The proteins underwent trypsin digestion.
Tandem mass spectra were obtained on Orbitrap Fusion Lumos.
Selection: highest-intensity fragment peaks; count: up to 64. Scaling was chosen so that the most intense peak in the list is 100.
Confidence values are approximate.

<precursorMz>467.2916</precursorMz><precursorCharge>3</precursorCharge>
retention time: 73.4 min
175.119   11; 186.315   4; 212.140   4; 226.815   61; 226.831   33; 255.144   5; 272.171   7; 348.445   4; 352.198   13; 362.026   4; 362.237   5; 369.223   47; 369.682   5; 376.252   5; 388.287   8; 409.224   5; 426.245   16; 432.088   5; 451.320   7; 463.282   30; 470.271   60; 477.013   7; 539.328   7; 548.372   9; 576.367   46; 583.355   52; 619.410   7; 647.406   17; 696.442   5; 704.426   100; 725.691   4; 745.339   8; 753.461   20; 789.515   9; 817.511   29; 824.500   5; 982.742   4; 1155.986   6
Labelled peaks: 175.119 y1 +R | 272.171 y2 +P | 369.223 y3 +P | 470.271 y4 +T | 583.355 y5 +I | 696.442 y6 +L | 753.461 y7 +G | 824.500 y8 +A | 362.237 b1 +(tmtpro)-G | 463.282 b2 +T | 576.367 b3 +L | 647.406 b4 +A | 704.426 b5 +G | 817.511 b6 +L | 255.144 y2-NH3 | 352.198 y3-NH3 | 548.372 a3 | 619.410 a4 | 789.515 a6
Leading candidate: (tmtpro)-GTLAGLITPPR
How sure: almost certain
Modifications: a TMTpro tag on the N-terminus | Precursor error: +0.7 ppm | Share of listed intensity explained: 71% | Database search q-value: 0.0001 | Neutral mass: 1398.853 Da | Residues the ladder does not order: none